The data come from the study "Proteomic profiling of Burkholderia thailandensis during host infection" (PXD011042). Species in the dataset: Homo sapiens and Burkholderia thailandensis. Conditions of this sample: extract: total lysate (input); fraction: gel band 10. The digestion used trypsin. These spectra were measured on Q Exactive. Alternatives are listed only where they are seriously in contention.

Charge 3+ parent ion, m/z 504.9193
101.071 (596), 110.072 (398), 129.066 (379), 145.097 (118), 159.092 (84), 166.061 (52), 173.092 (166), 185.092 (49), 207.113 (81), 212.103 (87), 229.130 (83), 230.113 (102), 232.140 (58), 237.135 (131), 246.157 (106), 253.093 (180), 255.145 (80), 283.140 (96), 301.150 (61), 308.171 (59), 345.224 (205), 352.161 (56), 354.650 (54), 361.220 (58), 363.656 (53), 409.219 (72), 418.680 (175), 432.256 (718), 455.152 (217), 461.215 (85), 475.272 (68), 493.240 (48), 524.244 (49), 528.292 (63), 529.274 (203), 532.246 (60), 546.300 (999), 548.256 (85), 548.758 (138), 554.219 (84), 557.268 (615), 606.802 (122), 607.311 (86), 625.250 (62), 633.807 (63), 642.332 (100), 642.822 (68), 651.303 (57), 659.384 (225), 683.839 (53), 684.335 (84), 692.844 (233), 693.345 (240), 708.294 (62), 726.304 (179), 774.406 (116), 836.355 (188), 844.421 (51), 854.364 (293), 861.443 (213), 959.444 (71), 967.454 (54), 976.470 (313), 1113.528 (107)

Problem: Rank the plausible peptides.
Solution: GATAVHDSDLNSVRA, high

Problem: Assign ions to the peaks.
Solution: 246.157 y2, 345.224 y3, 432.256 y4, 546.300 y5, 659.384 y6, 774.406 y7, 861.443 y8, 976.470 y9, 1113.528 y10, 557.268 y10^2+, 606.802 y11^2+, 692.844 y13^2+, 129.066 b2, 230.113 b3, 301.150 b4, 854.364 b9, 967.454 b10, 229.130 y2-17, 528.292 y5-18, 529.274 y5-17, 844.421 y8-17, 959.444 y9-17, 548.758 y10-17^2+, 633.807 y12-17^2+, 683.839 y13-18^2+, 684.335 y13-17^2+, 212.103 b3-18, 283.140 b4-18, 836.355 b9-18, 418.680 b9-18^2+, 532.246 b11-18^2+, 101.071 a2, 145.097 int(AT-28), 173.092 int(AT), 237.135 int(VH), 253.093 int(HD), 308.171 int(AVH), 352.161 int(VHD), 409.219 int(TAVH), 455.152 int(HDSD), 110.072 imm. H, 693.345 y13^2+ M+1

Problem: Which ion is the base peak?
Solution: m/z 546.300: y5, the last 5 residues (NSVRA), charge 1+.

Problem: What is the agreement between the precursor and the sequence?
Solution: Using the theoretical m/z of 504.9182, one obtains an error of +2.1 ppm.

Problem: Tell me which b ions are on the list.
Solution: b2, b3, b4, b9 and b10.